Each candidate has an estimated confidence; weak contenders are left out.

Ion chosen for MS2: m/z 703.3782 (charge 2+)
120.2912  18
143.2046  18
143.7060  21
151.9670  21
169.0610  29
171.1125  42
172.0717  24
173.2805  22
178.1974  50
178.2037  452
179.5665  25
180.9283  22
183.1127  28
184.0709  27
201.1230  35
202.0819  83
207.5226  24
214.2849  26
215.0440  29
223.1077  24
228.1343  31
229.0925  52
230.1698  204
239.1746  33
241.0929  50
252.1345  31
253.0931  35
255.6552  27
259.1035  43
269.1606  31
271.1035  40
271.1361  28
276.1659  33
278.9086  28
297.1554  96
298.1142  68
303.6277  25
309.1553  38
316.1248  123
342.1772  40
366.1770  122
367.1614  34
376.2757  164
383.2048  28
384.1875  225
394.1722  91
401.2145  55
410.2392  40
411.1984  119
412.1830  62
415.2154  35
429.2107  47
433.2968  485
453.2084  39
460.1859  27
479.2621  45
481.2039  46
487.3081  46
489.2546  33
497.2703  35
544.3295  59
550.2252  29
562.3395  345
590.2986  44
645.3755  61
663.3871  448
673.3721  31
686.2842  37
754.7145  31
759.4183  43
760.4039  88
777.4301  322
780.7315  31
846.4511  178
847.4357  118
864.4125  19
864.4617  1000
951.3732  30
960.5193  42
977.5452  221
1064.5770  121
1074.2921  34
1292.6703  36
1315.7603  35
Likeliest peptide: IGGNSLSNTEGK[TMT6plex]
P(correct): 99%
Also possible: none
Chemical formula: C55[13C]4H101N16[15N]O22
Theoretical neutral mass: 1404.7412 Da
Error: +0.5 ppm
Share of listed intensity explained: 66%
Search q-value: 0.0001
Protein match: Membrane-associated guanylate kinase, WW and PDZ domain-containing protein 3 (Magi3, Q9EQJ9)
Protein positions: 1294-1305
Peak labels: 864.4617 y6 | 433.2968 y2 | 663.3871 y4 | 562.3395 y3 | 777.4301 y5 | 977.5452 y7 | 230.1698 tag ion | 846.4511 y6-H2O | 376.2757 y1 | 316.1248 internal GGNS | 1064.5770 y8 | 411.1984 b5-H2O | 847.4357 y6-NH3 | 760.4039 y5-NH3 | 202.0819 internal NS | 412.1830 b5-NH3 | 645.3755 y4-H2O | 544.3295 y3-H2O | 401.2145 a5 | 229.0925 internal GGN | 241.0929 internal GNS-H2O | 429.2107 b5 | 759.4183 y5-H2O | 259.1035 internal GNS | 960.5193 y7-NH3 | 171.1125 b2 | 342.1772 b4 | 1292.6703 y11 | 201.1230 internal SL | 228.1343 b3 | 183.1127 internal SL-H2O | 184.0709 internal NS-H2O | 172.0717 internal GN

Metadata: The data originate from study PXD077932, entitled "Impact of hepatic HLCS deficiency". The analysed material came from Mus musculus. The sample: run type: fraction series; material: liver; genotype: Hlcs floxed; time: 24 h fasted; tmt mix: eGFP-injected control and iCre-injected Hlcs liver knockout; fraction: 10. Peptides were produced with trypsin as the protease. Mass spectrometer: Orbitrap Fusion Lumos. Fragmentation method: HCD.